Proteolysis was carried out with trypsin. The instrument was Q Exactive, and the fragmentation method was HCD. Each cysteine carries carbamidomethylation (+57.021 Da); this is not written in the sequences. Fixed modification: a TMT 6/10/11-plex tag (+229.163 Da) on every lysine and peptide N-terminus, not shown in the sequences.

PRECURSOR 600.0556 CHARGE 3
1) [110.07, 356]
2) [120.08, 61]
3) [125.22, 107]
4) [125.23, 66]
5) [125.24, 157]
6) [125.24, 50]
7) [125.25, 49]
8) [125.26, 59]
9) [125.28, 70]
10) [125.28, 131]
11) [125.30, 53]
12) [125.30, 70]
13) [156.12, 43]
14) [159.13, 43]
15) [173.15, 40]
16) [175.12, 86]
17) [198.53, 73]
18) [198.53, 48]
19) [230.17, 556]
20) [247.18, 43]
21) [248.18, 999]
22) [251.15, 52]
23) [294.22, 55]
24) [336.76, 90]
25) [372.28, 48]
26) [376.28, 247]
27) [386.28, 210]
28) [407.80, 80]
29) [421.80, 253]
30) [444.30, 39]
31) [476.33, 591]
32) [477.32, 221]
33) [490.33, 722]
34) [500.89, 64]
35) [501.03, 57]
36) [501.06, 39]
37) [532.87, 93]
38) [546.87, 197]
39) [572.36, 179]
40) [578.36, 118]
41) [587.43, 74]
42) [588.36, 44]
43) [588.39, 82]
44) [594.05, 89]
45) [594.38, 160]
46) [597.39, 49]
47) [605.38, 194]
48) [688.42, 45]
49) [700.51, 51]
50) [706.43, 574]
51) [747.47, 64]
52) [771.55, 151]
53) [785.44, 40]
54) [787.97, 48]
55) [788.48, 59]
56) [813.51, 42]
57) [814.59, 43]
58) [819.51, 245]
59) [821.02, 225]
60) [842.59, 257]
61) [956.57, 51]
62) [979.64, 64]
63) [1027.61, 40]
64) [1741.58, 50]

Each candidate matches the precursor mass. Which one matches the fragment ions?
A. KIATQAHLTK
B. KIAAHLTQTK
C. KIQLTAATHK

Select B (KIAAHLTQTK).

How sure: very high, 99%
Assignments: y1 = 376.28; y2 = 477.32; y3 = 605.38; y4 = 706.43; y5 = 819.51; y6 = 956.57; y7 = 1027.61; b1 = 587.43; b1^2+ = 294.22; b2 = 700.51; b3 = 771.55; b3^2+ = 386.28; b4 = 842.59; b4^2+ = 421.80; b5 = 979.64; b5^2+ = 490.33; b6^2+ = 546.87; b7^2+ = 597.39; y3-NH3 = 588.36; y4-H2O = 688.42; b7-H2O^2+ = 588.39; a4 = 814.59; precursor-H2O^3+ = 594.05; precursor-NH3^3+ = 594.38; int HL = 251.15; immonium H = 110.07; whole tag = 230.17